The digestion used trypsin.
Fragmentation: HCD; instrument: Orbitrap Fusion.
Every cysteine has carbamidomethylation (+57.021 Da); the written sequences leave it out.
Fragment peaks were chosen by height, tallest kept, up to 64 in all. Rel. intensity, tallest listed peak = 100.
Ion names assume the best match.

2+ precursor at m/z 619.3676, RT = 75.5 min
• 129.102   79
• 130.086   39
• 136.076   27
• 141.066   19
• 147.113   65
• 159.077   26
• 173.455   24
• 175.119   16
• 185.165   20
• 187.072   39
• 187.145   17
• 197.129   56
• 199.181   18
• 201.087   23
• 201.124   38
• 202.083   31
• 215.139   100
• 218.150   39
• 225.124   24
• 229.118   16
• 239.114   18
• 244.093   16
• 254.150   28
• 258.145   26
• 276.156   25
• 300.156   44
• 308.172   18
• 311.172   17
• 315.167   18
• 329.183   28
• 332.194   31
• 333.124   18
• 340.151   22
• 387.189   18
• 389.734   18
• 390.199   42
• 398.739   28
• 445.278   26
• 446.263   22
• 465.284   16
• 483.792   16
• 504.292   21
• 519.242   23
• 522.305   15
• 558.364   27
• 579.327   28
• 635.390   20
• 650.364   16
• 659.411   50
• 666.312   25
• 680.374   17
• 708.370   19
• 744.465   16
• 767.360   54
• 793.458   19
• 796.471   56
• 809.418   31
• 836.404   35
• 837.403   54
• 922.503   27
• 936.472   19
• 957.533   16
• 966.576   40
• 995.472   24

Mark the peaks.
147.113 [y1 +K]; 218.150 [y2 +A]; 332.194 [y3 +N]; 445.278 [y4 +L]; 558.364 [y5 +L]; 659.411 [y6 +T]; 796.471 [y7 +H]; 398.739 [y7^2+]; 966.576 [y9 +GL]; 483.792 [y9^2+]; 159.077 [b2 +GT]; 329.183 [b4 +IG]; 579.327 [b6 +LH]; 680.374 [b7 +T]; 793.458 [b8 +L]; 129.102 [y1-18]; 130.086 [y1-17]; 201.124 [y2-17]; 315.167 [y3-17]; 389.734 [y7-18^2+]; 141.066 [b2-18]; 254.150 [b3-18]; 311.172 [b4-18]; 308.172 [internal GLH]; 465.284 [internal LHTL]

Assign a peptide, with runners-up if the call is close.
1. GTIGLHTLLNAK [confident]

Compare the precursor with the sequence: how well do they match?
The theoretical value, m/z 619.3668, yields a relative error of +1.3 ppm.

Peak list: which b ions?
b2, b4, b6, b7 and b8.

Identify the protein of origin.
Autotransporter domain-containing protein (HMPREF0397_1414, D5RDX9), residues 418 to 429.

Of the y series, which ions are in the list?
y1, y2, y3, y4, y5, y6, y7 and y9.